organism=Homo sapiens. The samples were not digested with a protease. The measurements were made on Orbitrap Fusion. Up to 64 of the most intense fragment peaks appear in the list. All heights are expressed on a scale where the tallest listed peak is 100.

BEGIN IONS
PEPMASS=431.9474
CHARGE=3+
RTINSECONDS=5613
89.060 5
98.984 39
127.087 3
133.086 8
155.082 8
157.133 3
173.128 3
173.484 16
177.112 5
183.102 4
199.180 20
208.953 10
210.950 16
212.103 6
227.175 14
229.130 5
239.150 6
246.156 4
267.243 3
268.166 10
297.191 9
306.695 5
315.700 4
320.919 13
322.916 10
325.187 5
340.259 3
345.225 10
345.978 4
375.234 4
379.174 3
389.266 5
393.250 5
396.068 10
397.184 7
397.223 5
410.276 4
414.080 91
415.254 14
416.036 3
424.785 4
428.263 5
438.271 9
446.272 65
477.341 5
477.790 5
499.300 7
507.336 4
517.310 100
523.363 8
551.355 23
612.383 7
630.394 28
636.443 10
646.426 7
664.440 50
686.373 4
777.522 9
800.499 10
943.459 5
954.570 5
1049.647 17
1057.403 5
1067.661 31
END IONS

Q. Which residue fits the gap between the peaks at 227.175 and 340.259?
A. The gap equals 113.084 and corresponds to leucine or isoleucine (L/I), which has a residue mass of 113.084.

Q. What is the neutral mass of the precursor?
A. Using (m/z − 1.00728) × 3, the mass is 1292.820 Da.

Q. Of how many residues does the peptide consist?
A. It contains 13 residues.

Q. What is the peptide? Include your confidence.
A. LLLGPGLLATVRA
Est. probability: 99%

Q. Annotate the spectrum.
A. int. GP-CO 127.087, int. GP 155.082, a2 199.180, int. GPG 212.103, b2 227.175, y2-NH3 229.130, y2 246.156, int. LGP 268.166, y6-H2O 2+ 306.695, y6 2+ 315.700, int. LGPG 325.187, b3 340.259, y3 345.225, y4-H2O 428.263, y4 446.272, y10 2+ 477.790, y5-H2O 499.300, y5 517.310, a6 523.363, b6 551.355, y6-H2O 612.383, y6 630.394, a7 636.443, b7-H2O 646.426, b7 664.440, b8 777.522, y8 800.499, y10 954.570, y11-H2O 1049.647, y11 1067.661

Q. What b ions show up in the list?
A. b2, b3, b6, b7 and b8.

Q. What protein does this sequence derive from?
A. Proenkephalin-A (PENK, P01210), residues 12 to 24.